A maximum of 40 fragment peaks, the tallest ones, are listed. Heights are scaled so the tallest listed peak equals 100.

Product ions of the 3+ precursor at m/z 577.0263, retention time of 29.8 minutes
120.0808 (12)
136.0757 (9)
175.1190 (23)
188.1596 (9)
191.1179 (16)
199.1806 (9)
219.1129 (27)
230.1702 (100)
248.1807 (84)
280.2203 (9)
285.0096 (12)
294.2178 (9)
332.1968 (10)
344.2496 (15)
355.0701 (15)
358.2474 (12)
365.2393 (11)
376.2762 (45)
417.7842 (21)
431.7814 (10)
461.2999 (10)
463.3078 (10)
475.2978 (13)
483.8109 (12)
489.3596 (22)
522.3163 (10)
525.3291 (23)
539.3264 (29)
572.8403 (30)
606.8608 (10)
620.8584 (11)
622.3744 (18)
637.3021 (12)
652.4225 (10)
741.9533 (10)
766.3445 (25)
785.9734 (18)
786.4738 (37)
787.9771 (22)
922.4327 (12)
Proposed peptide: (tmt)-K(tmt)QFSQYIK(tmt) [0.99]
Modifications: a TMT 6/10/11-plex tag on the N-terminus, a TMT 6/10/11-plex tag on K1 and a TMT 6/10/11-plex tag on K8 | Chemical formula: C73[13C]12H136N15[15N]3O19 | Intensity explained: 35% | Backbone bonds with an ion: 7 of 7 | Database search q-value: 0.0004 | Precursor neutral mass: 1728.057 Da | Order not shown by the fragments: none
Explained peaks: y1 376.2762, y2 489.3596, y3 652.4225, b1(2+) 294.2178, b2(2+) 358.2474, b3(2+) 431.7814, b4(2+) 475.2978, b5(2+) 539.3264, b6(2+) 620.8584, immonium F 120.0808, immonium Y 136.0757, cleaved tag 230.1702

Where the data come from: Species: Rattus norvegicus. The protease here was trypsin. Peptides were fragmented with HCD and the spectra were recorded on Orbitrap Fusion.